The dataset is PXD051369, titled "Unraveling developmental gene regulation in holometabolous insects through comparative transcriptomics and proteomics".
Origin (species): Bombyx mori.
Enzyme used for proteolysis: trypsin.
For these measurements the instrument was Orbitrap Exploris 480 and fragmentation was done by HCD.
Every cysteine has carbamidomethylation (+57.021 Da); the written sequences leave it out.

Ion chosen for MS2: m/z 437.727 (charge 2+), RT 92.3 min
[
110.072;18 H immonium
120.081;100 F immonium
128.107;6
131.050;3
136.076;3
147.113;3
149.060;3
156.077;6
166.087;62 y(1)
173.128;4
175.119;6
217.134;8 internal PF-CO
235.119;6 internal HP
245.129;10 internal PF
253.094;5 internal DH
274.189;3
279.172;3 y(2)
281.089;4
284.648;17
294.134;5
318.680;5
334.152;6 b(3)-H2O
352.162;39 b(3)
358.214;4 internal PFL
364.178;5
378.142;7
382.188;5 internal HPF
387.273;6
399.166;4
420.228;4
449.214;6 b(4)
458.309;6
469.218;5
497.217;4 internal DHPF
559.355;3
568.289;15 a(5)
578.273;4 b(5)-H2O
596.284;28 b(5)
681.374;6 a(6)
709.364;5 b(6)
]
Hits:
1) VDHPFLF, probability 0.85
Modifications: none
Molecular formula: C44H59N9O10
Calculated mass: 873.4385 Da
Bond coverage: 4 of 6
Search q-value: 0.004
Neutral mass: 873.439 Da
Cleavage: one end was not made by the enzyme
Order not fixed by the main ion series: V1-H3